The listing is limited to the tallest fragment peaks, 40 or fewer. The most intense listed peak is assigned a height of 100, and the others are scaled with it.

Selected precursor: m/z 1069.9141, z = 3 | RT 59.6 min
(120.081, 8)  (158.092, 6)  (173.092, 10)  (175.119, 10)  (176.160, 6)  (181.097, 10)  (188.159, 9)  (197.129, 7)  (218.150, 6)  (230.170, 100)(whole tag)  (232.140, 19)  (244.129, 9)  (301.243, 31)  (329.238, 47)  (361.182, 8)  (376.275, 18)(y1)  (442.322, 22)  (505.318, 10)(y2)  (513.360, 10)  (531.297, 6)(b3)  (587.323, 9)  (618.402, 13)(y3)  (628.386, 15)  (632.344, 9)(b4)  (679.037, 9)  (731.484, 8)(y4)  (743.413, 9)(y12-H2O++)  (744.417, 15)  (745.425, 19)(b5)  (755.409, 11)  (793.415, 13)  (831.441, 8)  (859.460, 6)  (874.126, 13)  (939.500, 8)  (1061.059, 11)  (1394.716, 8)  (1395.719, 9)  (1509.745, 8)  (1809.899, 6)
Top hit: (+229.16)-DSVTITW(+3.99)EIPTIDGGAPVNNYIIEK(+229.16) (very low)

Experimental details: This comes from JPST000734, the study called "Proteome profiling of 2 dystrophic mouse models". The origin of the sample is Mus musculus. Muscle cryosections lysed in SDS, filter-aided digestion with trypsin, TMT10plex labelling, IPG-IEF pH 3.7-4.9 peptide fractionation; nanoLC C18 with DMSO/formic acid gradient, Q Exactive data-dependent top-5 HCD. Conditions of this sample: strain: C57BL/6 background; material: tibialis anterior muscle; health: mixed: healthy and Duchenne muscular dystrophy models; time: 16 weeks of age; multiplexed genotypes: wild type, mdx, mdx52 (3 mice each); fraction: IEF fraction 08. Protease for the digest: trypsin. Fragmentation was carried out by HCD, with Q Exactive as the instrument.